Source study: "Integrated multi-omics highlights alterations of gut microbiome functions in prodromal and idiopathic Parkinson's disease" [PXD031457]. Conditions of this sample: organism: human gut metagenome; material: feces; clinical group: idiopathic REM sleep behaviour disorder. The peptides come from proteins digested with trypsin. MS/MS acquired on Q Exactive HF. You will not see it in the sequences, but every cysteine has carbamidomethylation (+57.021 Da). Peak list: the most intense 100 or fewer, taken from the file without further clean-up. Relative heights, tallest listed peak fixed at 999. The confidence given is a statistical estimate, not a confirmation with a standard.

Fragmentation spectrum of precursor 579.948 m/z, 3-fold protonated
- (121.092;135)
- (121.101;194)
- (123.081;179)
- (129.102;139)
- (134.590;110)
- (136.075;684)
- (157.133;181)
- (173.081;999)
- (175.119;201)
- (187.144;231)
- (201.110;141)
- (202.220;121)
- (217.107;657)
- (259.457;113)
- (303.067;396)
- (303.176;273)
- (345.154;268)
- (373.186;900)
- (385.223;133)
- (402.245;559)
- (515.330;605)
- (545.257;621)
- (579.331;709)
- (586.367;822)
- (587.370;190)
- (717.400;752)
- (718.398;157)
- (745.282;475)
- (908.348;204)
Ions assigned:
ion	m/z
imm Y	136.075
y1	175.119
y3	303.176
y4-NH3	385.223
y4	402.245
y5	515.330
y6	586.367
y6 iso1	587.370
y7	717.400
y7 iso1	718.398
b7	745.282
b8	908.348
Best candidate: NPDAMTDYLMAIVGAR - 0.99
Formula: C74H120N20O24S2 | Matched intensity: 45% | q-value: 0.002 | Measured neutral mass: 1736.822 Da | Residues whose order the peaks leave open: N1-D7, G14-A15